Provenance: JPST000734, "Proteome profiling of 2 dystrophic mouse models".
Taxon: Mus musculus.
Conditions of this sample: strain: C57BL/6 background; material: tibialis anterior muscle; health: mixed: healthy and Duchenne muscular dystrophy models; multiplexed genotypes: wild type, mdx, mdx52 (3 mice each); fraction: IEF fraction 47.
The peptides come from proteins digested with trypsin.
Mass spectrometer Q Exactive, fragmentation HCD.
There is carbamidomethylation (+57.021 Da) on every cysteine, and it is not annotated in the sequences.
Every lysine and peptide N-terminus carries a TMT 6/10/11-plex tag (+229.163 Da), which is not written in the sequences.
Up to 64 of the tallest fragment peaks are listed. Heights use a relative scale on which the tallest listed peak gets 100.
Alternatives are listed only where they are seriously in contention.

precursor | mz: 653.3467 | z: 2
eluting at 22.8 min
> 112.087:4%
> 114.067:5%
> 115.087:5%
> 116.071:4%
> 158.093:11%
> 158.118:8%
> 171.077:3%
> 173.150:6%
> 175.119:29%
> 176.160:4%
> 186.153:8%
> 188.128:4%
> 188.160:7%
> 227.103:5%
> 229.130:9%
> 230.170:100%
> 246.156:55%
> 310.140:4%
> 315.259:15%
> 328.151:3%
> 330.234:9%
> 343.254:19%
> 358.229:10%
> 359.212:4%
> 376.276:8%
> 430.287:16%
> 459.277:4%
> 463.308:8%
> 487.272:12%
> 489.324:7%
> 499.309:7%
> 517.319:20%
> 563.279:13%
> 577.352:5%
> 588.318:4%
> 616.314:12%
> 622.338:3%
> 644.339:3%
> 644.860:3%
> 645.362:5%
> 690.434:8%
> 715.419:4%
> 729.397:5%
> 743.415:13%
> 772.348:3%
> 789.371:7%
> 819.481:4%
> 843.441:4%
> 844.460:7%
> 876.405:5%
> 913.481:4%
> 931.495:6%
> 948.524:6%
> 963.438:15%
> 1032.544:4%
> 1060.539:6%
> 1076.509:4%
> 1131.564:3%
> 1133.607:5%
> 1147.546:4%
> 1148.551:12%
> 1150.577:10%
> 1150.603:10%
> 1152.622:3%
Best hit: LSSPETSEAR (confidence 99%)
Theoretical neutral mass: 1304.6775 Da
Mass error: +1.0 ppm
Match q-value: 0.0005
From protein: Alpha-protein kinase 3 (Alpk3, Q924C5)
Residues the ladder does not order: P4-E5
Fragment assignments: intact tag at 230.17 | y2 at 246.16 | y1 at 175.12 | b3 at 517.32 | b1 at 343.25 | b2 at 430.29 | a1 at 315.26 | y9 at 963.44 | b5 at 743.42 | y5 at 563.28 | y1-NH3 at 158.09 | y2-NH3 at 229.13 | y7 at 789.37 | b6 at 844.46 | b3-H2O at 499.31 | a3 at 489.32 | b8 at 1060.54 | b7 at 931.50 | int. PE at 227.10 | y8 at 876.41 | immonium R-NH3 at 112.09 | b7-H2O at 913.48 | a8 at 1032.54 | int. PET-H2O at 310.14 | a5 at 715.42 | b9 at 1131.56 | precursor-H2O++ at 644.34 | int. PET at 328.15 | y7-NH3 at 772.35
Likely co-fragmented peptide: QEELNSK (2+), giving y1 at 376.28 | y2 at 463.31 | b2 at 487.27 | y3 at 577.35 | b3 at 616.31 | y4 at 690.43 | b4 at 729.40 | y5 at 819.48 | b5 at 843.44 | y6 at 948.52